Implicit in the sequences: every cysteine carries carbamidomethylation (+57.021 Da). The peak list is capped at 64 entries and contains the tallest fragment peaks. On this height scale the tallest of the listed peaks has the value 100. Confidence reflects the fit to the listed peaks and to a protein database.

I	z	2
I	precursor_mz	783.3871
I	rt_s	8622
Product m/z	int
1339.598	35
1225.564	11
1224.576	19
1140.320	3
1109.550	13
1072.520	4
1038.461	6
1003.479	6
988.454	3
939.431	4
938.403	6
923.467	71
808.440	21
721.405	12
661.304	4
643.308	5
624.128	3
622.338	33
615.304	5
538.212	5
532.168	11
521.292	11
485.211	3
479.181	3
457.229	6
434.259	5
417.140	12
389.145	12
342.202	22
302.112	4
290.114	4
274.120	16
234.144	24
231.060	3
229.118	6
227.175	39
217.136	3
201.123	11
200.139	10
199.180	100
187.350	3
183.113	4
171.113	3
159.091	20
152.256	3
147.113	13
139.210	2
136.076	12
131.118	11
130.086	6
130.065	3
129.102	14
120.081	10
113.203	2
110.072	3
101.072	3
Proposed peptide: LLDN[Deamidated]WDSVTSTVSK - 99%
Modified residues: deamidation on N4
Precursor error: -1.5 ppm
Intensity explained: 80%
Bond coverage: 11 of 13
Source protein: Apolipoprotein A-I (APOA1, F7FQM7)
Fragment assignments: y1-H2O (129.10), y1-NH3 (130.09), y1 (147.11), immonium W (159.09), int VT-H2O (183.11), a2 (199.18), int VT (201.12), b2 (227.18), int LD (229.12), int DN[Deamidated] (231.06), y2 (234.14), int N[Deamidated]W-CO (274.12), int N[Deamidated]W (302.11), b3 (342.20), int WDS (389.15), int DN[Deamidated]W (417.14), y4 (434.26), b4 (457.23), y5 (521.29), int DN[Deamidated]WD (532.17), y6 (622.34), b5 (643.31), y12-H2O²⁺ (661.30), y7 (721.41), y8 (808.44), y9 (923.47), y10 (1109.55), y11 (1224.58), y12 (1339.60)

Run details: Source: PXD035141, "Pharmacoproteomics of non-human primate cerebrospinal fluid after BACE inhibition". Material from Macaca mulatta was analysed. Experimental condition: material: cerebrospinal fluid. The enzyme used for digestion was trypsin. Which instrument and fragmentation? Q Exactive and HCD.